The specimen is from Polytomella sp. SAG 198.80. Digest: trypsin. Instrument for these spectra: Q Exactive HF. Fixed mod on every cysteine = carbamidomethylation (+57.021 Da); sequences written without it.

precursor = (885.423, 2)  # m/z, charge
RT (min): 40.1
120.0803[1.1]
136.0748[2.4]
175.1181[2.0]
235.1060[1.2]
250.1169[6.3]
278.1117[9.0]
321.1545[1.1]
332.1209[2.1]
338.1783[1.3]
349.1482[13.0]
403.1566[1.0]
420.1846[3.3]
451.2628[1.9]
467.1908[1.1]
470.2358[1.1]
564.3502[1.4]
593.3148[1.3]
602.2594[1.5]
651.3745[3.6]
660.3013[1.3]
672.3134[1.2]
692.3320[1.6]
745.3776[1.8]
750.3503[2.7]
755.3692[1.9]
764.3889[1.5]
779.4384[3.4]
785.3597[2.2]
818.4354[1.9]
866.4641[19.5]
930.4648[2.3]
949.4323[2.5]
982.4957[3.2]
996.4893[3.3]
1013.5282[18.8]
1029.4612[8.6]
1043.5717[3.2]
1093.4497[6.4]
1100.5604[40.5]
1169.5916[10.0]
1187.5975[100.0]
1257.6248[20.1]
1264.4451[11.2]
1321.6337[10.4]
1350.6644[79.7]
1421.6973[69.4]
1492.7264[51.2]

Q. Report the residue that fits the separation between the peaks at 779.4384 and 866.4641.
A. Delta = 87.0257; match: serine (S) (residue mass 87.0320).

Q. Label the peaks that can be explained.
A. 120.0803 (imm(F)); 136.0748 (imm(Y)); 175.1181 (y1); 235.1060 (int(YA)); 250.1169 (a2); 278.1117 (b2); 321.1545 (a3); 332.1209 (b3-17); 338.1783 (y2); 349.1482 (b3); 403.1566 (b4-17); 420.1846 (b4); 451.2628 (y3); 564.3502 (y4); 651.3745 (y5); 779.4384 (y6); 866.4641 (y7); 996.4893 (y8-17); 1013.5282 (y8); 1100.5604 (y9); 1169.5916 (y10-18); 1187.5975 (y10); 1350.6644 (y11); 1421.6973 (y12); 1492.7264 (y13)

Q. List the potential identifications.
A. NYAAYSSFSQSLLYR 99%

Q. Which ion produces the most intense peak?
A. The m/z 1187.5975 peak is y10, meaning the last 10 residues (SSFSQSLLYR), charge 1+.

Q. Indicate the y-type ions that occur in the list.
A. y1, y2, y3, y4, y5, y6, y7, y8, y9, y10, y11, y12 and y13.